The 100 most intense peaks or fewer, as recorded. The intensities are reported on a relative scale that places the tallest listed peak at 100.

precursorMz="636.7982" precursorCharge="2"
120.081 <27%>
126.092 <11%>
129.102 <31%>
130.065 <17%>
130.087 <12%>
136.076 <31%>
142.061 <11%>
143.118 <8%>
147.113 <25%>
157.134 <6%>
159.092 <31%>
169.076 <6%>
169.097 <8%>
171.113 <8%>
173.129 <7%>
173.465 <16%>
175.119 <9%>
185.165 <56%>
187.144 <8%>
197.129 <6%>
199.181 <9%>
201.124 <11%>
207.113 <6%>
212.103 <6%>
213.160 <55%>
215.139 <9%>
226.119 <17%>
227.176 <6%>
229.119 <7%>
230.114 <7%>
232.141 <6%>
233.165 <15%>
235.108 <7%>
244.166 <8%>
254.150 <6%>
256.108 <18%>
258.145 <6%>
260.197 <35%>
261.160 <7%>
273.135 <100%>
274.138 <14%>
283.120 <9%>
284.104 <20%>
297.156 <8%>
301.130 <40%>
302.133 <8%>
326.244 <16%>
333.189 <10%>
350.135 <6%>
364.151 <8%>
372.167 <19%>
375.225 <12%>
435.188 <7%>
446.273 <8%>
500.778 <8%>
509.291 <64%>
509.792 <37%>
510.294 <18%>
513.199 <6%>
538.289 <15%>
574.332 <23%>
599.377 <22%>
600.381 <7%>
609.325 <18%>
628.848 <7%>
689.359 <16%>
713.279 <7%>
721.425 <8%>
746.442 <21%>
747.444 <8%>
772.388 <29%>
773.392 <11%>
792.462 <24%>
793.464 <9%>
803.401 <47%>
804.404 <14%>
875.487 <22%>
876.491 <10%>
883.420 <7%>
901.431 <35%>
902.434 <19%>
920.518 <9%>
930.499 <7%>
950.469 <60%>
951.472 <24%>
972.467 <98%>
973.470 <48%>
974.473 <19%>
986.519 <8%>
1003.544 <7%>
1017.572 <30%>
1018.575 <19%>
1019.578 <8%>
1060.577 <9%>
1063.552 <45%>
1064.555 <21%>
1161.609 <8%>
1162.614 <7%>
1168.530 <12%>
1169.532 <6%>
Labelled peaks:
- 129.102: y1-H2O
- 130.087: y1-NH3
- 136.076: Y immonium
- 147.113: y1
- 159.092: W immonium
- 260.197: y2
- 273.135: a2
- 274.138: a2 13C
- 283.120: b2-H2O
- 284.104: b2-NH3
- 301.130: b2
- 302.133: b2 13C
- 350.135: internal AYD
- 364.151: internal AEY
- 372.167: b3
- 375.225: y3
- 435.188: internal AEYA
- 513.199: internal YAYD
- 538.289: y4
- 609.325: y5
- 772.388: y6
- 773.392: y6 13C
- 883.420: y7-H2O
- 901.431: y7
- 902.434: y7 13C
- 972.467: y8
- 973.470: y8 13C
- 974.473: y8 13C2
Call: NWAEYAYDLK
Estimated confidence: high, 99%
Formula: C60H81N13O18; Mass error: -0.3 ppm; Share of listed intensity explained: 39%; Bonds covered: 8 of 9; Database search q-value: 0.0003; Neutral mass: 1271.582 Da; Stretches of unproven order: N1-W2

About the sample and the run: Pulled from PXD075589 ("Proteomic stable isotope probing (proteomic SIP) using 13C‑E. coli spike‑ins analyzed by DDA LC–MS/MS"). Recorded for this sample: organism: mouse gut microbiome with Escherichia coli spike-in; material: feces peptides spiked with E. coli peptides; treatment: 13C-labeled E. coli peptide spike-in; dose: 2 atom% 13C. Digestion: trypsin. Note that the data were acquired on Orbitrap Fusion with HCD fragmentation.